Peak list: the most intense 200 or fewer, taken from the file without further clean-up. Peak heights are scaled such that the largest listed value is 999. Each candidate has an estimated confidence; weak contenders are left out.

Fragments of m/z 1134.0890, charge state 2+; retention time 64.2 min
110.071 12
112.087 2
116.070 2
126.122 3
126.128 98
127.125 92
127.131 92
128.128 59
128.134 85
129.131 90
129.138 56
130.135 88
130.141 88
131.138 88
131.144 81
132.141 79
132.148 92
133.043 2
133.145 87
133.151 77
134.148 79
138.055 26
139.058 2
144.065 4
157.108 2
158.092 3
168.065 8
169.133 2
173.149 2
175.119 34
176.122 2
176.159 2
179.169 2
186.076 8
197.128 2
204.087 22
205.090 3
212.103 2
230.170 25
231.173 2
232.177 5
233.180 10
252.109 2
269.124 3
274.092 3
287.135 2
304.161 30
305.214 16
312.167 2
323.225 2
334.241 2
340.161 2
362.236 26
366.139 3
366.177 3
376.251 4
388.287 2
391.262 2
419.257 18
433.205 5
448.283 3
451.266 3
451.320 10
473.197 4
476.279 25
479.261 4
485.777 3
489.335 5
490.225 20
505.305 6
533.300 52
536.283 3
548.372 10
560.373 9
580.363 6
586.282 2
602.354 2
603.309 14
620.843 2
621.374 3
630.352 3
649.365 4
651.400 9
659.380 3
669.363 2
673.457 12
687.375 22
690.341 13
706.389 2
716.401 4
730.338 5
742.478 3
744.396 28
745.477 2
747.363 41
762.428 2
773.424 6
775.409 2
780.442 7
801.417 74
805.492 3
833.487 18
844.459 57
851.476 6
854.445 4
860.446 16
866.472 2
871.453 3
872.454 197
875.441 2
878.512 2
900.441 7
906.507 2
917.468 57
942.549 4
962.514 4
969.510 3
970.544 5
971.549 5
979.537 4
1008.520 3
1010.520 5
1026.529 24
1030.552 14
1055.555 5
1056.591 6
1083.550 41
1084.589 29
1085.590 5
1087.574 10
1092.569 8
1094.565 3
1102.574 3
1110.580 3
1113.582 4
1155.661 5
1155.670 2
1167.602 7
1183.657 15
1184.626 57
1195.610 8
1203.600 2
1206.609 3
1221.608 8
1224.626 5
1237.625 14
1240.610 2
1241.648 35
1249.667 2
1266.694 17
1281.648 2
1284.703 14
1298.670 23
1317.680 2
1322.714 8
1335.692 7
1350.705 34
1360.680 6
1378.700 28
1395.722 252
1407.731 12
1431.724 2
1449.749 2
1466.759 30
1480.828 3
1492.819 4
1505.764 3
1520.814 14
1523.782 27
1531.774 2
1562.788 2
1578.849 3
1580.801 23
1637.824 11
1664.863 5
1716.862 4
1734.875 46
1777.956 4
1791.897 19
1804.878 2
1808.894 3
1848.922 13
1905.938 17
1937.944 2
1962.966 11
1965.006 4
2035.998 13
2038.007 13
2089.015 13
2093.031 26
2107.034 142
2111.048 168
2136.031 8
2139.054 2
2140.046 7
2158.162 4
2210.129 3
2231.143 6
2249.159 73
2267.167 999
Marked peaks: 112.09 [immonium R-NH3]; 126.12 [tag reporter]; 126.13 [tag reporter]; 127.13 [tag reporter]; 127.13 [tag reporter]; 128.13 [tag reporter]; 128.13 [tag reporter]; 129.13 [tag reporter]; 129.14 [tag reporter]; 130.14 [tag reporter]; 130.14 [tag reporter]; 131.14 [tag reporter]; 131.14 [tag reporter]; 132.14 [tag reporter]; 132.15 [tag reporter]; 133.15 [tag reporter]; 133.15 [tag reporter]; 134.15 [tag reporter]; 157.11 [y1-H2O]; 158.09 [y1-NH3]; 175.12 [y1]; 176.12 [y1 isotope]; 212.10 [internal GGP]; 269.12 [internal GGGP]; 287.14 [y2-NH3]; 304.16 [y2]; 305.21 [cleaved tag]; 334.24 [a1]; 340.16 [internal PGGGA]; 362.24 [b1]; 366.18 [internal PGGPG]; 391.26 [a2]; 419.26 [b2]; 433.21 [y3]; 448.28 [a3]; 473.20 [y4-NH3]; 476.28 [b3]; 479.26 [internal PGGPGL]; 490.23 [y4]; 505.31 [a4]; 533.30 [b4]; 586.28 [y5-NH3]; 602.35 [a5]; 603.31 [y5]; 630.35 [b5]; 659.38 [a6]; 669.36 [b6-H2O]; 687.38 [b6]; 690.34 [y6]; 716.40 [a7]; 730.34 [y7-NH3]; 744.40 [b7]; 747.36 [y7]; 773.42 [a8]; 801.42 [b8]; 844.46 [a9]; 854.45 [b9-H2O]; 860.45 [y8]; 872.45 [b9]; 900.44 [y9-NH3]; 917.47 [y9]; 969.51 [b10]; 1008.52 [b11-H2O]; 1026.53 [b11]; 1030.55 [y10]; 1055.56 [a12]; 1083.55 [b12]; 1087.57 [y11]; 1167.60 [y12-NH3]; 1184.63 [y12]; 1224.63 [y13-NH3]; 1237.63 [b14]; 1241.65 [y13]; 1281.65 [y14-NH3]; 1298.67 [y14]; 1322.71 [a15]; 1350.71 [b15]; 1378.70 [y15-NH3]; 1395.72 [y15]; 1407.73 [b16]; 1466.76 [y16]; 1492.82 [a17]; 1505.76 [y17-H2O]; 1520.81 [b17]; 1523.78 [y17]; 1562.79 [y18-H2O]; 1580.80 [y18]; 1637.82 [y19]; 1664.86 [b19]; 1716.86 [y20-H2O]; 1734.88 [y20]; 1777.96 [b20]; 1791.90 [y21]; 1848.92 [y22]; 1905.94 [y23]; 2267.17 [p]
Top candidate: [TMTpro]-GGGGPGGGAPGGPGLGLGSLGEER [0.99]
PTMs: a TMTpro tag on the N-terminus
Elemental formula: C89[13C]7H156N28[15N]2O33
Share of listed intensity explained: 80%
Organism: Rattus norvegicus
Measured neutral mass: 2266.163 Da

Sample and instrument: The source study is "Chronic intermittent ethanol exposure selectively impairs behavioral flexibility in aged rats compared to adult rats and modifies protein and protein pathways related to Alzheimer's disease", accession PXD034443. The material is from Rattus norvegicus. Conditions of this sample: material: hippocampus; time: young adult (8 weeks old at start); tmt mix: ethanol gavage and water gavage rats; fraction: 20. Cleaved with trypsin. The experiment used Q Exactive HF as its mass spectrometer.